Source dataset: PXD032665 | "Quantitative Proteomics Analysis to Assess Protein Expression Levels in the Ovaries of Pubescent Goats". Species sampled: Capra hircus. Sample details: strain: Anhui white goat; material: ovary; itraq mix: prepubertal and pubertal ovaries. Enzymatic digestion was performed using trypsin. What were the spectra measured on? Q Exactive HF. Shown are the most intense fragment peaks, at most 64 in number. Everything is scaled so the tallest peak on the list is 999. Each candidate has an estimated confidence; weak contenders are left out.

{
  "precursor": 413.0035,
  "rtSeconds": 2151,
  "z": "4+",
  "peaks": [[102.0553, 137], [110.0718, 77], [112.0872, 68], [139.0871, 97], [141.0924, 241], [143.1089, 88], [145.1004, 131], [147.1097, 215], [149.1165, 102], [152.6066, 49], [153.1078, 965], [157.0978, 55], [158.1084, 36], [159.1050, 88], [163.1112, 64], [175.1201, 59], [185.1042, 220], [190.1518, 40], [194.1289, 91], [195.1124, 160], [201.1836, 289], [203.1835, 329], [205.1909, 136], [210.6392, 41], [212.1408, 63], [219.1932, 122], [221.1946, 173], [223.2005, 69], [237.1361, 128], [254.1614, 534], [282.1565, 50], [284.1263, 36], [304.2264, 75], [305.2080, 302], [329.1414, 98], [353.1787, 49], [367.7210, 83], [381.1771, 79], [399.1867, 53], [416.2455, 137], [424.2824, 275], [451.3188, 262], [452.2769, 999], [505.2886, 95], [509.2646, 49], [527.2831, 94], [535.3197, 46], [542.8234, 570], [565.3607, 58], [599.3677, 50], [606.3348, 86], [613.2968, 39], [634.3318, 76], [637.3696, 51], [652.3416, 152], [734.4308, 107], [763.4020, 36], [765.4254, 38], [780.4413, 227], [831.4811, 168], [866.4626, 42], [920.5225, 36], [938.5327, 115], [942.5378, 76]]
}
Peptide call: [iTRAQ8plex]-FLPRPPGEK[iTRAQ8plex] - 99%
Formula: C63[13C]14H125N19[15N]2O18 | Precursor mass error: -4.4 ppm | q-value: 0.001 | Stretches of unproven order: P3-R4
Fragment matches:
E immonium: 102.06
R-NH3 immonium: 112.09
y4 2+: 367.72
int. PPGE: 381.18
y5 2+: 416.25
a1: 424.28
y1: 451.32
b1: 452.28
int. PRPPG: 505.29
b7 2+: 535.32
y7 2+: 542.82
b2: 565.36
y8 2+: 599.37
int. PRPPGE: 634.33
y3: 637.37
y4: 734.43
y5: 831.48